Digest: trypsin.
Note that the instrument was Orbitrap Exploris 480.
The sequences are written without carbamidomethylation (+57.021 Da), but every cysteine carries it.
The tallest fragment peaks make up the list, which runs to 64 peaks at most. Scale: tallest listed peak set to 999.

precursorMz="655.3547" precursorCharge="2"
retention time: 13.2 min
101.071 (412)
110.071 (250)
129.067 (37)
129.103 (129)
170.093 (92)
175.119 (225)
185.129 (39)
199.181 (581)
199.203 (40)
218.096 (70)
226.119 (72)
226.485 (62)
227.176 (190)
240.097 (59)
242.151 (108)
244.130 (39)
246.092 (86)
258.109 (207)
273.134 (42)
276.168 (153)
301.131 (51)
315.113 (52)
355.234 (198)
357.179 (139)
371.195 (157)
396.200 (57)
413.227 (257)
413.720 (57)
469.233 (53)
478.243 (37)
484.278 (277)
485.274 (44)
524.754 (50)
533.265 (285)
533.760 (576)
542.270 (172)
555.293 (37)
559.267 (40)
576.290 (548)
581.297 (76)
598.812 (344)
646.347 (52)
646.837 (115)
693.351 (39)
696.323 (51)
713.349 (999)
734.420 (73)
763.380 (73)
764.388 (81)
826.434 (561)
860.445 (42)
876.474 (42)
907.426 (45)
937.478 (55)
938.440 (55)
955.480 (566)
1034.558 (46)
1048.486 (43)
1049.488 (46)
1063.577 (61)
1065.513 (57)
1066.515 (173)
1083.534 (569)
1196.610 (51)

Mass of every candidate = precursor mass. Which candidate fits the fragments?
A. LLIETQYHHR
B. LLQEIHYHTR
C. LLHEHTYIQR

B, namely LLQEIHYHTR.

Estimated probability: 99%
Interpreted peaks:
175.12	y1 +R
276.17	y2 +T
413.23	y3 +H
576.29	y4 +Y
713.35	y5 +H
357.18	y5^2
826.43	y6 +I
413.72	y6^2
955.48	y7 +E
478.24	y7^2
1083.53	y8 +Q
542.27	y8^2
1196.61	y9 +L
598.81	y9^2
227.18	b2 +LL
355.23	b3 +Q
484.28	b4 +E
734.42	b6 +IH
396.20	y3-NH3
559.27	y4-NH3
696.32	y5-NH3
938.44	y7-NH3
469.23	y7-H2O^2
1065.51	y8-H2O
1066.52	y8-NH3
533.27	y8-H2O^2
533.76	y8-NH3^2
199.18	a2
646.35	precursor-H2O^2
646.84	precursor-NH3^2
240.10	internal QE-H2O
242.15	internal LQ
258.11	internal QE
273.13	internal HY-CO
301.13	internal HY
371.20	internal LQE
101.07	Q immonium
110.07	H immonium